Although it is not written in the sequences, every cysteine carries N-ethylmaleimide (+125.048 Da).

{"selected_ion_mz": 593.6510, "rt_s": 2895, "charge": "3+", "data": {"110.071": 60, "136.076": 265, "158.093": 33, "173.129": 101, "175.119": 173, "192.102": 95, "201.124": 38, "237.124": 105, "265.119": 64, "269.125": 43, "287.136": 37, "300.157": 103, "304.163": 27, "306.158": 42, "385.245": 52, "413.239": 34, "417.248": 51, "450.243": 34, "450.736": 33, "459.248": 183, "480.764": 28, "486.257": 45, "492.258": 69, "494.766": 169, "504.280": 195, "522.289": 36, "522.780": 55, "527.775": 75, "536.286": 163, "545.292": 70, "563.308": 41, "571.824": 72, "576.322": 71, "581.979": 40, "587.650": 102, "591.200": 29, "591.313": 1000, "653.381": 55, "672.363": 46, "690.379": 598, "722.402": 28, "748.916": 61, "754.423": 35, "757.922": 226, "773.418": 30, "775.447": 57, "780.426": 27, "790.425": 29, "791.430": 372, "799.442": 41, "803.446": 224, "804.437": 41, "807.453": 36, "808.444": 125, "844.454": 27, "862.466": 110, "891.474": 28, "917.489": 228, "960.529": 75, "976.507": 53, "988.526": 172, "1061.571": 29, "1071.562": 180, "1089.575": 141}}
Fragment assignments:
136.076: imm. Y
158.093: y1-NH3
173.129: internal TV-CO
175.119: y1
201.124: internal TV
237.124: a2
265.119: b2
287.136: y2-NH3
304.163: y2
417.248: y3
450.243: b8-H2O^2
450.736: b8-NH3^2
459.248: b8^2
492.258: b4
494.766: b9^2
504.280: y4
536.286: b10-H2O^2
545.292: b10^2
587.650: p-H2O^3
591.313: y5
690.379: y6
722.402: y13^2
748.916: y14-H2O^2
757.922: y14^2
773.418: y7-H2O
775.447: a7
791.430: y7
799.442: y15-H2O^2
803.446: b7
808.444: y15^2
844.454: y8-H2O
862.466: y8
917.489: b8
960.529: a9
976.507: y9
988.526: b9
1071.562: b10-H2O
1089.575: b10
Ranked matches:
* YTARPTLNATVSSLER, 99%
Monoisotopic mass: 1777.9323 Da
Precursor error: -0.6 ppm
Matched intensity: 82%
Bond coverage: 13 of 15
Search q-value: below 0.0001
Taxon: Rhodotorula toruloides
Neutral mass: 1777.931 Da
Specificity: one end was not made by the enzyme

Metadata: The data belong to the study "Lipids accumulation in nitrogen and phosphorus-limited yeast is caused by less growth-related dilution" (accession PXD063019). The study covers Yarrowia lipolytica and Rhodotorula toruloides. Sample conditions: strain: IFO0880; material: cells; method: label-free data-dependent acquisition, Orbitrap Fusion Lumos. The protein sample was treated with trypsin for digestion. Frag. method: HCD.